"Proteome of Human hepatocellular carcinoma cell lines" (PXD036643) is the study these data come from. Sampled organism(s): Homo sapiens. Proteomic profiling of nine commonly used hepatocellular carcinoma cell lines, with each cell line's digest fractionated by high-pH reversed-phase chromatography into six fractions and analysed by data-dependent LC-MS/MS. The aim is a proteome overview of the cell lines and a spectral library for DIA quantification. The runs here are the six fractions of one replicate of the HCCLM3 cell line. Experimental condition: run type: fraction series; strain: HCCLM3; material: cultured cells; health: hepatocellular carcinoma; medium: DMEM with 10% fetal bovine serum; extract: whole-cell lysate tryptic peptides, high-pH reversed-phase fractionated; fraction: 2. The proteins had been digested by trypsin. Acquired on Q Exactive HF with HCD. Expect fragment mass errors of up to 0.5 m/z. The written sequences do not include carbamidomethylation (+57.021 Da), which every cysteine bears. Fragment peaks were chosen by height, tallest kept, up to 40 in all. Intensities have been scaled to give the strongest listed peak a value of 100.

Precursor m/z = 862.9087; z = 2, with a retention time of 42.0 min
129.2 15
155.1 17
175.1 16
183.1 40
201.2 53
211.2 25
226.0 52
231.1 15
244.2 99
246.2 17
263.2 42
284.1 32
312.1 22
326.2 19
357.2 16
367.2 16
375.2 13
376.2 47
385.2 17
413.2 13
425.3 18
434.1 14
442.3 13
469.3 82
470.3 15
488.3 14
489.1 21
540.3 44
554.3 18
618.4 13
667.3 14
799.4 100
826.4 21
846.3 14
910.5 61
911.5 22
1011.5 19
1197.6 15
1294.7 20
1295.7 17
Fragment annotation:
244.2 → y2 +PK
469.3 → y4 +PQ
540.3 → y5 +A
910.5 → y8 +PSW
1011.5 → y9 +T
1197.6 → y11 +GE
1294.7 → y12 +P
211.2 → b2-H2O
326.2 → b3-H2O
413.2 → b4-H2O
201.2 → a2
470.3 → y4 isotope
911.5 → y8 isotope
1295.7 → y12 isotope
Rank 1: EVDSPGETPSWAPQPK
Chance of being right: 90%
Other contenders: nothing close
Modifications: none
Theoretical neutral mass: 1723.8053 Da
Precursor error: -1.4 ppm
Intensity explained: 44%
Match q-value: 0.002
Organism: Homo sapiens
Precursor neutral mass: 1723.803 Da